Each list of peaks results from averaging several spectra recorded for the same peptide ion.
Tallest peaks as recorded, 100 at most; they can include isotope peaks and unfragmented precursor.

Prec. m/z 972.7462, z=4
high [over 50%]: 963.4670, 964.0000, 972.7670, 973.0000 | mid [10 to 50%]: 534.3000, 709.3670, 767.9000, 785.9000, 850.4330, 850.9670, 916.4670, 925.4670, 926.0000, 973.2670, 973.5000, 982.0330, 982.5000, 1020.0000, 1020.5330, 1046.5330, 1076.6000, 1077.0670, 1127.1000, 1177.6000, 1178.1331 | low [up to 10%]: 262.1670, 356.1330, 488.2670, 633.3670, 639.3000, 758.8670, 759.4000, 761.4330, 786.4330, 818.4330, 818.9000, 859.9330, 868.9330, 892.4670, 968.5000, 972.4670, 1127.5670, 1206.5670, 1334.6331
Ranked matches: {"PHTVVVQMGEGAAGTVTTLLPEEPAGALDLTGMRPESR": "very likely, 90%"}
Modified residues: none
Theoretical neutral mass: 3886.9557 Da
Share of listed intensity explained: 53%
Protein: Protein bassoon (Bsn, O88778)
Location: 1853-1890
Order not shown by the fragments: P1-V5, G9-A12, T15-V16, P21-E22, P24-D29, L30-R38
Identified fragments:
1046.5330	y9
785.9000	y15^2
850.4330	y16^2
963.4670	y18^2
1020.0000	y19^2
1076.6000	y20^2
1127.1000	y21^2
1177.6000	y22^2
534.3000	b5
633.3670	b6
761.4330	b7
892.4670	b8
1206.5670	b12
639.3000	b13^2
1334.6331	b14
767.9000	b16^2
818.4330	b17^2
868.9330	b18^2
925.4670	b19^2
982.0330	b20^2
916.4670	y8-17
709.3670	b15-18^2
758.8670	b16-18^2
759.4000	b16-17^2
859.9330	b18-18^2
968.5000	parent-17^4

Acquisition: The sample is from Rattus norvegicus. The spectra were recorded with CID fragmentation.